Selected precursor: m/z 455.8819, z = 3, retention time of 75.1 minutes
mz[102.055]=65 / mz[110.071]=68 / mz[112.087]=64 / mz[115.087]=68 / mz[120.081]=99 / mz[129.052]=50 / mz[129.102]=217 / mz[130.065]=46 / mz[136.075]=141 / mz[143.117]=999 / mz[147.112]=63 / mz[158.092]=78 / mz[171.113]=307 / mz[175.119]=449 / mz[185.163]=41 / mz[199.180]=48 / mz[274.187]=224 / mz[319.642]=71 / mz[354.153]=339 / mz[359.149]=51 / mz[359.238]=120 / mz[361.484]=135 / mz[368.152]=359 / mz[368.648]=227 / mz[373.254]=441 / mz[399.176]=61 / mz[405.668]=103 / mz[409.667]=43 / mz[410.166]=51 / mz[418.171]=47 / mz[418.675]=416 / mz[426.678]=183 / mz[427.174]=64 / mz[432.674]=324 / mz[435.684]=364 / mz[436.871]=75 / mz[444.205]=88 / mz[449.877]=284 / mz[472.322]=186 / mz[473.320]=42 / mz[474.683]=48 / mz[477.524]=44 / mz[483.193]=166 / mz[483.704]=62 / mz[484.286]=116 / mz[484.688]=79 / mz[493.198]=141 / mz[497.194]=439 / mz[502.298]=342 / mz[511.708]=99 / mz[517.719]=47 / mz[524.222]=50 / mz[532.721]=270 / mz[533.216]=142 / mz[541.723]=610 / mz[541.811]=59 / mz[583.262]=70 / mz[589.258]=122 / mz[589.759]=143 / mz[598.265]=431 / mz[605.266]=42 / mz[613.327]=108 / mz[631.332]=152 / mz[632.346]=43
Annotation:
175.119: y1 +R
274.187: y2 +V
373.254: y3 +V
502.298: y4 +E
493.198: y8 2+
541.723: y9 2+ +P
361.484: y9 3+
598.265: y10 2+ +L
436.871: y11 3+ +I
171.113: b2 +GI
158.092: y1-NH3
484.286: y4-H2O
613.327: y5-H2O
484.688: y8-NH3 2+
532.721: y9-H2O 2+
533.216: y9-NH3 2+
589.258: y10-H2O 2+
589.759: y10-NH3 2+
143.117: a2
449.877: precursor-H2O 3+
102.055: immonium E
112.087: immonium R-NH3
Candidate peptides:
1) GILPDSNEEVVR with a calcium ion in place of two protons (+37.947 Da) (unlocalised) (highly likely, 90%)
Protein's organism: Bacillus atrophaeus
Precursor neutral mass: 1364.624 Da

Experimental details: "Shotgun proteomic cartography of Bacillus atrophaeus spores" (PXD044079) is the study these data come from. Taxonomy: Bacillus atrophaeus ATCC 9372. Sample conditions: strain: ATCC 9372; material: spores; extract: SDS-PAGE single band, trypsin digest. Protease used: trypsin. These spectra were measured on Q Exactive HF.